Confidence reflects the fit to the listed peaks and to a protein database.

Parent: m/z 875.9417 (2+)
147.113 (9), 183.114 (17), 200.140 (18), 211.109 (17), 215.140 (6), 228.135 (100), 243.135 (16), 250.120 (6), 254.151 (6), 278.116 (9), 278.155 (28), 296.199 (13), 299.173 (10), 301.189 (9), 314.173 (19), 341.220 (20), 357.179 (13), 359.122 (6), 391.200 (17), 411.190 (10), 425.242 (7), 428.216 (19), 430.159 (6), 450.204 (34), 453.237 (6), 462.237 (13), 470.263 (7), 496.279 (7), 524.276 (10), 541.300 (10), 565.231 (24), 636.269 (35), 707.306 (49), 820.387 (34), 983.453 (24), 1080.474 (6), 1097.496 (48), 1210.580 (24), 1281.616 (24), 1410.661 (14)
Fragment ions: y1 (147.113), a2 (200.140), b2-NH3 (211.109), internal LE-CO (215.140), b2 (228.135), internal LE (243.135), internal NY-CO (250.120), internal NY (278.116), y2 (278.155), internal AIN (299.173), internal LEA (314.173), b3 (341.220), internal NLE (357.179), internal ADGD (359.122), internal INY (391.200), internal NLEA (428.216), y4 (450.204), b4-NH3 (453.237), internal AINY (462.237), b4 (470.263), b5-NH3 (524.276), b5 (541.300), y5 (565.231), y6 (636.269), y7 (707.306), y8 (820.387), y9 (983.453), y10-NH3 (1080.474), y10 (1097.496), y11 (1210.580), y12 (1281.616), y13 (1410.661)
Likeliest peptide: LNLEAINYLAADGDMK
Reliability: almost certain
PTMs: none; Theoretical neutral mass: 1749.8607 Da; Mass error: +4.6 ppm; Source protein: Galectin (LGALS1, A0A6J2D2T0); Protein positions: 113-128; Taxon: Zalophus californianus; Observed mass: 1749.869 Da; Order not fixed by the main ion series: L1-N2, G13-D14

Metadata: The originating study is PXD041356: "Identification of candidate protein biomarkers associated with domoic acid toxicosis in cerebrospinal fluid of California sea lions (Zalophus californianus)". The sample material stems from Zalophus californianus. The digest was prepared with trypsin. The instrument in this experiment was Orbitrap Fusion Lumos.